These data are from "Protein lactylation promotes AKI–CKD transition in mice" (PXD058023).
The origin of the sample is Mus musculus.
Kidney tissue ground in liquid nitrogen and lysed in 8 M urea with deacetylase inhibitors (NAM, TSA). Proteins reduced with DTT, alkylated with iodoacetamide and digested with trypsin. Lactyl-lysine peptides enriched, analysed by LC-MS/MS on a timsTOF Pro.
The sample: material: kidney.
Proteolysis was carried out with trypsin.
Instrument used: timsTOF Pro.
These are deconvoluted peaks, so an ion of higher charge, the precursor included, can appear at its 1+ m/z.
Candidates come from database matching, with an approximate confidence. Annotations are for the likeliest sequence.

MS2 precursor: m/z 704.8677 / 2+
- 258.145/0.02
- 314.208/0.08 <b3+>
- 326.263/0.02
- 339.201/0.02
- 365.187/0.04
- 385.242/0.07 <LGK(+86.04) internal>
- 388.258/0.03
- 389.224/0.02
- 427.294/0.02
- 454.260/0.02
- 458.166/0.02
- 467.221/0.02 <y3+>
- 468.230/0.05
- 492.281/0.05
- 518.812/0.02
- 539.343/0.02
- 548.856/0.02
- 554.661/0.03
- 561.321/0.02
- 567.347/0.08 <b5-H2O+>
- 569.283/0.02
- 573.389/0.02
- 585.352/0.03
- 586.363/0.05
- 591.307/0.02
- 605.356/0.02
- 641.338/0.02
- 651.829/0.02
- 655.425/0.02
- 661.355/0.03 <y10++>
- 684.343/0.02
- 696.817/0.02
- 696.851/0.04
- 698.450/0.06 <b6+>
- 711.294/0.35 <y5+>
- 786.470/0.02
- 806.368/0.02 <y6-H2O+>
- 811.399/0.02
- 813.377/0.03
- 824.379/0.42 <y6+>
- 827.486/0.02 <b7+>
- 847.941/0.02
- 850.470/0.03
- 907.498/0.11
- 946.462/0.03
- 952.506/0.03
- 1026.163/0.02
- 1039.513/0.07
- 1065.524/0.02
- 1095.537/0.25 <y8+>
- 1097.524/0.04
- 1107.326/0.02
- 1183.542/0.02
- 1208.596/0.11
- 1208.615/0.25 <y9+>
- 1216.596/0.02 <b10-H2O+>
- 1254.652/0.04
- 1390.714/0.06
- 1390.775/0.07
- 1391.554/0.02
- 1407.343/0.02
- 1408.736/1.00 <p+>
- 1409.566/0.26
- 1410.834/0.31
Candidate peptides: {"SLLGK(+86.04)IEDYER": "90%"}
Modified residues: hydroxyisobutyrylation on K5
Monoisotopic mass: 1407.7246 Da
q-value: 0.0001
Species: Mus musculus